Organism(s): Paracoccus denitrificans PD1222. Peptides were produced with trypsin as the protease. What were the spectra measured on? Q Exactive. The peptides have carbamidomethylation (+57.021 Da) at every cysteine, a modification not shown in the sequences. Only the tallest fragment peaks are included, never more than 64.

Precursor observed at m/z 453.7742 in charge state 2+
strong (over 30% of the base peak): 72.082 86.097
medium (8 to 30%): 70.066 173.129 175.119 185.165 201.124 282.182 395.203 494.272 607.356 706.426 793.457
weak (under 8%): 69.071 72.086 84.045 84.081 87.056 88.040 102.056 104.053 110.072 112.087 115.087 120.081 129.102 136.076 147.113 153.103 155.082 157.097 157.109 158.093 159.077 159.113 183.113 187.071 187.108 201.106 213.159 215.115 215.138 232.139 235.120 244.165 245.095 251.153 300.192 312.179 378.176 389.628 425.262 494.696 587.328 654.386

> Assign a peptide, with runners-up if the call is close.
  ISVLVYGR | 99%

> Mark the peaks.
imm V (72.082) | imm L/I (86.097) | imm R-NH3 (112.087) | imm Y (136.076) | y1-H2O (157.109) | y1-NH3 (158.093) | SV-CO internal (159.113) | a2 (173.129) | y1 (175.119) | b2-H2O (183.113) | VL-CO internal (185.165) | SV internal (187.108) | b2 (201.124) | VL internal (213.159) | y2-NH3 (215.115) | y2 (232.139) | b3-H2O (282.182) | b3 (300.192) | y3-NH3 (378.176) | y3 (395.203) | y4 (494.272) | y5 (607.356) | y6 (706.426) | y7 (793.457)